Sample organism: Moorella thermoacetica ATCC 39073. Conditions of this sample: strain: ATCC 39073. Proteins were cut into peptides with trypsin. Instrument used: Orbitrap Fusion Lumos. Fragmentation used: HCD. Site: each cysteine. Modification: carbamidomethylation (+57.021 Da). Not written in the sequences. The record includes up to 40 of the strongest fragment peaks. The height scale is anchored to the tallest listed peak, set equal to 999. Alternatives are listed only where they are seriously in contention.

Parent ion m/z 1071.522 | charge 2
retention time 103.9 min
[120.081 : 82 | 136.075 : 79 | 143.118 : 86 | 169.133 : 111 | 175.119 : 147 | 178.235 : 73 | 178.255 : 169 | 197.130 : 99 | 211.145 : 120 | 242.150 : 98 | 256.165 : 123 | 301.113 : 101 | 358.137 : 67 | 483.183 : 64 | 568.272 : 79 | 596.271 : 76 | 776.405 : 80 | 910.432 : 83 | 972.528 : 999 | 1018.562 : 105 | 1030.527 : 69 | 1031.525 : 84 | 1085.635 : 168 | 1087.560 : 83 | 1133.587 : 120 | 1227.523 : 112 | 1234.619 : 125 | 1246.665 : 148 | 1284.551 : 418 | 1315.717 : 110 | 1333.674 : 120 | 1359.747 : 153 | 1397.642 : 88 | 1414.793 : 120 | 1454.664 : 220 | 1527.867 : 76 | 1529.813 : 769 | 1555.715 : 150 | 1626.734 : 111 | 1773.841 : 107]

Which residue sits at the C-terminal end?
Arginine, R.

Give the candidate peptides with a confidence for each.
1. VGVIFATGIGGMETFEEQTR | high

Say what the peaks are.
imm F 120.081
y1 175.119
b3 256.165
y7 910.432
y10 1227.523
y11 1284.551
b14 1333.674
y12 1397.642
y13 1454.664
y14 1555.715
y15 1626.734
y16 1773.841
Probable co-eluting peptide: LVENAGSIILDAGTTTLEVAR (2+, m/z 1072.09): y10 1018.562, y11 1133.587, y12 1246.665, y13 1359.747